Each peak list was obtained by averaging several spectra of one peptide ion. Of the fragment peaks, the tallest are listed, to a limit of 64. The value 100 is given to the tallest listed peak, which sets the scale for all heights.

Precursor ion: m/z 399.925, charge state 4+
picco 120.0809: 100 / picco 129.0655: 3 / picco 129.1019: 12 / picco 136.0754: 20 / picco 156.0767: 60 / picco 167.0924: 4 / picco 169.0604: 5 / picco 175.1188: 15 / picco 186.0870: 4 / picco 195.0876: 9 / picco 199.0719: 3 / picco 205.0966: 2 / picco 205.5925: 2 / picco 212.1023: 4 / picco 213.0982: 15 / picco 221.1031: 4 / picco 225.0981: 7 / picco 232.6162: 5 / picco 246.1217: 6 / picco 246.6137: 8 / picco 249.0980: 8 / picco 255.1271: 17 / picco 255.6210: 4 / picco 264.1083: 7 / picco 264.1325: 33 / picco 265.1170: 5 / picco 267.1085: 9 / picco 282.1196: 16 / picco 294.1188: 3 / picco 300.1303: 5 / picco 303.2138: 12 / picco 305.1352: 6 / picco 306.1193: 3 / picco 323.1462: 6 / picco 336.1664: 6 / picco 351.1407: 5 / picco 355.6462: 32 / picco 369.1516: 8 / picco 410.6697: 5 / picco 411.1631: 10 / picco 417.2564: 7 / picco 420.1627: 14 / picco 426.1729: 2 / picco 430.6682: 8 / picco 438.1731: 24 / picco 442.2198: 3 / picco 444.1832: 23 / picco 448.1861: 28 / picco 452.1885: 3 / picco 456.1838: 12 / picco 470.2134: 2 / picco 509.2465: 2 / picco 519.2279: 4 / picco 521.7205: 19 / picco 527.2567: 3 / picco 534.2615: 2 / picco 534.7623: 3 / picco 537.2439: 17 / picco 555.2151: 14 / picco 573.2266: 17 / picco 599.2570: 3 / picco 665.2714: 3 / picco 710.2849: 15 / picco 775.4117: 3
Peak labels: [(120.0809, "imm F"), (156.0767, "y1"), (355.6462, "y7++"), (448.1861, "y9++"), (438.1731, "b5-H2O"), (444.1832, "y5"), (521.7205, "y10++"), (573.2266, "y6"), (537.2439, "b6-H2O"), (282.1196, "b3"), (710.2849, "y7"), (213.0982, "y2"), (555.2151, "y6-H2O"), (456.1838, "b5"), (411.1631, "y8-NH3++"), (267.1085, "internal HE"), (195.0876, "y2-H2O"), (249.0980, "internal HE-H2O"), (369.1516, "b4"), (264.1083, "b3-H2O"), (225.0981, "internal HS"), (323.1462, "internal GQH"), (351.1407, "b4-H2O"), (410.6697, "y8-H2O++"), (300.1303, "y3"), (186.0870, "internal GQ"), (452.1885, "internal GQHE"), (426.1729, "y5-H2O"), (470.2134, "internal FGQH"), (205.0966, "internal FG")]
ID: SGHSSVFGQHESGSGH (confidence 0.99)
Modified residues: none; Formula: C65H93N23O25; Calculated monoisotopic mass: 1595.6713 Da; Matched intensity: 67%; Bonds covered: 11 of 15; Protein: Hornerin (HRNR, Q86YZ3); Organism: Homo sapiens

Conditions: The analysed material came from Homo sapiens. MS2 fragmentation method: HCD.